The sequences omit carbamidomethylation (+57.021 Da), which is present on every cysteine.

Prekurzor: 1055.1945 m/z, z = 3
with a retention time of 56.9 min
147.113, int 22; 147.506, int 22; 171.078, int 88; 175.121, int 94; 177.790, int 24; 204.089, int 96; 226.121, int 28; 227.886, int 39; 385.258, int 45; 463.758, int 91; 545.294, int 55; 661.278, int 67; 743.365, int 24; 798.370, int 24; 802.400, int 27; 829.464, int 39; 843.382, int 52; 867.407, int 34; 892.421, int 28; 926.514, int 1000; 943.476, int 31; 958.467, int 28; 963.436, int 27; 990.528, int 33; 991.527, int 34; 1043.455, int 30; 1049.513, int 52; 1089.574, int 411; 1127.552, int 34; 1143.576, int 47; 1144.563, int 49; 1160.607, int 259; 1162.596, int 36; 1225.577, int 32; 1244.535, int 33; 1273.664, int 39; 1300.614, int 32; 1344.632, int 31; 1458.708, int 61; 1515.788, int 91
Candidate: ASNGMEASITVTVTGTQGANLAYPAGSTQPIR (prob. 60%)
Marked peaks: 175.12 [y1+] | 226.12 [int QP] | 385.26 [y3+] | 463.76 [y9++] | 545.29 [y10++] | 661.28 [b7+] | 829.46 [y8+] | 843.38 [b9-H2O+] | 926.51 [y9+] | 943.48 [y19-NH3++] | 1049.51 [precursor-NH3+++] | 1089.57 [y10+] | 1143.58 [y11-NH3+] | 1160.61 [y11+] | 1344.63 [b14-H2O+] | 1515.79 [y15+]

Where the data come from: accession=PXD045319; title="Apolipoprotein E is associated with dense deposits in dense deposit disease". Sample from Homo sapiens. Experimental condition: material: laser-microdissected glomeruli (FFPE kidney biopsy); clinical group: C3 glomerulonephritis. Peptides were generated by digestion with trypsin.